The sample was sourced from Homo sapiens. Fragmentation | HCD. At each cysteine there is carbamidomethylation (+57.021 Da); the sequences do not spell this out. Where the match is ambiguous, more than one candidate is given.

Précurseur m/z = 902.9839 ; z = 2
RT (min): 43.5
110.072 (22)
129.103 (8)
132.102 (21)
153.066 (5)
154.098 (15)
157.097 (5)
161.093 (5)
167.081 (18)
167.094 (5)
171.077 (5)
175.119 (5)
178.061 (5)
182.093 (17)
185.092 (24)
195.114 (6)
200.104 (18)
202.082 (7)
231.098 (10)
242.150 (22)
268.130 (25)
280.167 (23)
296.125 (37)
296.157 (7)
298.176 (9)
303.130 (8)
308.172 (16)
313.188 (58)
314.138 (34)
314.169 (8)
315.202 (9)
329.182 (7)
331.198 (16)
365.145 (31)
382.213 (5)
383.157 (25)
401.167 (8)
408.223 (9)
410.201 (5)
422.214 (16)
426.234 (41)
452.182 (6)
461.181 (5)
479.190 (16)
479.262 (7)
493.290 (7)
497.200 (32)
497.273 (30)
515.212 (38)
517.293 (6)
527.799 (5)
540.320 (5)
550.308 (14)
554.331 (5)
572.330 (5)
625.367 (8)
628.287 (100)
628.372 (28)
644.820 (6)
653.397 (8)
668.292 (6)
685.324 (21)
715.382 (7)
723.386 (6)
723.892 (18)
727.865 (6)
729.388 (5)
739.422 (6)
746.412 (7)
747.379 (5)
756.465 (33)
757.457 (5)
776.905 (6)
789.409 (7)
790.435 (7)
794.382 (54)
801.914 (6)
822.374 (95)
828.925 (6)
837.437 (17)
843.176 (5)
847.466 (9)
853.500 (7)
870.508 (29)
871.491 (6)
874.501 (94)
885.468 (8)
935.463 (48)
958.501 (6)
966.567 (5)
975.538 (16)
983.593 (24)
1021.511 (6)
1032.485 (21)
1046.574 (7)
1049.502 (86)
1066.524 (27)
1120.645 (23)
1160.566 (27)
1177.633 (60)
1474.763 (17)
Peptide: (-17.03)-QTTSNLGHLNKPSIQAL
Probability: 0.99
PTMs: cyclisation to pyroglutamate on the N-terminus
Monoisotopic mass: 1803.9479 Da
Explained intensity: 67%
Protein's organism: Homo sapiens
Precursor neutral mass: 1803.953 Da
Order not shown by the fragments: P12-I14
Peak labels:
| m/z | ion |
|---|---|
| 110.072 | immonium H |
| 132.102 | y_1 |
| 185.092 | a_2 |
| 200.104 | internal QA |
| 202.082 | internal SN |
| 242.150 | internal IQ |
| 280.167 | internal PSI-H2O |
| 296.125 | b_3-H2O |
| 298.176 | internal PSI |
| 303.130 | internal TSN |
| 308.172 | internal LGH |
| 313.188 | y_3-H2O |
| 314.138 | b_3 |
| 314.169 | y_3-NH3 |
| 329.182 | internal SIQ |
| 331.198 | y_3 |
| 383.157 | b_4-H2O |
| 401.167 | b_4 |
| 422.214 | internal NLGH |
| 426.234 | internal PSIQ |
| 493.290 | internal HLNK |
| 497.200 | b_5-H2O |
| 497.273 | internal PSIQA |
| 515.212 | b_5 |
| 628.287 | b_6 |
| 628.372 | y_6 |
| 668.292 | b_7-NH3 |
| 685.324 | b_7 |
| 739.422 | y_7-NH3 |
| 746.412 | y_14^2+ |
| 756.465 | y_7 |
| 794.382 | a_8 |
| 801.914 | b_15^2+ |
| 822.374 | b_8 |
| 828.925 | b_16-NH3^2+ |
| 837.437 | b_16^2+ |
| 847.466 | y_16^2+ |
| 870.508 | y_8 |
| 935.463 | b_9 |
| 966.567 | y_9-NH3 |
| 983.593 | y_9 |
| 1021.511 | a_10 |
| 1032.485 | b_10-NH3 |
| 1049.502 | b_10 |
| 1120.645 | y_10 |
| 1160.566 | b_11-NH3 |
| 1474.763 | b_14 |